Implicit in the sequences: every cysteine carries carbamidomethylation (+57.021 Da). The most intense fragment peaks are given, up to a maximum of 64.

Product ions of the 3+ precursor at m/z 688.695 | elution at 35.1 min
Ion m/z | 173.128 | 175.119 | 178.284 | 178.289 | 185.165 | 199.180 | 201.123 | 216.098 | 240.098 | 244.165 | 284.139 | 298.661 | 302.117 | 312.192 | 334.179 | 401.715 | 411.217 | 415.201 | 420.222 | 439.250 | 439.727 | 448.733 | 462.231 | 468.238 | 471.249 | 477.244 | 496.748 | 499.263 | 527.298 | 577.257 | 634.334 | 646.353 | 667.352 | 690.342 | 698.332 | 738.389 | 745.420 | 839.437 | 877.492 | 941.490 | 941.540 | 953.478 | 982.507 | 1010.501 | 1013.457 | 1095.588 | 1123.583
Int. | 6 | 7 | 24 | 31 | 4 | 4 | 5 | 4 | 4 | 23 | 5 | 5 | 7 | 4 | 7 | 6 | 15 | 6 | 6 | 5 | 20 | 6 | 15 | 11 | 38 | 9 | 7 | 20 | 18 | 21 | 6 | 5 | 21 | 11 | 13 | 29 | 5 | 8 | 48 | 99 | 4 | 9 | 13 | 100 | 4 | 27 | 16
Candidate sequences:
1. RAEAAPAATGGGIPGM(+15.99)LPWPK (very high)
Modifications: oxidation on M16; Elemental formula: C92H146N26O26S; Theoretical neutral mass: 2063.0622 Da; Share of listed intensity explained: 78%; Bonds covered: 11 of 20; Protein match: Dihydrolipoyllysine-residue acetyltransferase component of pyruvate dehydrogenase complex (aceF, P06959); Residues: 371-391; Organism: Escherichia coli; Measured neutral mass: 2063.063 Da
Fragment ions: 216.10: int(TGG), 244.17: y2+, 284.14: int(PW), 298.66: b6++, 302.12: int(PGM(+15.99)), 334.18: b7++, 411.22: b9-H2O++, 415.20: int(IPGM(+15.99)), 420.22: b9++, 439.25: y8-CH4SO++, 439.73: b10-H2O++, 448.73: b10++, 468.24: b11-H2O++, 471.25: y8++, 477.24: b11++, 496.75: b12-H2O++, 499.26: b5+, 527.30: y4+, 667.35: b7+, 698.33: int(PGM(+15.99)LPW), 738.39: b8+, 839.44: b9+, 877.49: y8-CH4SO+, 941.49: y8+, 953.48: b11+, 982.51: a12+, 1010.50: b12+, 1095.59: a13+, 1123.58: b13+

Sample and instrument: The sample was obtained from Escherichia coli. Recorded for this sample: run type: fraction series; strain: K12; material: affinity pull-down eluate from cell lysate; genotype: SPA-tagged yacL; treatment: anti-FLAG pull-down, bait YacL; extract: sulfo-SDA crosslinked tryptic peptides, peptide size exclusion fraction; fraction: SEC fraction 07. Enzymatic digestion was performed using trypsin. Mass spectrometer: Orbitrap Fusion Lumos.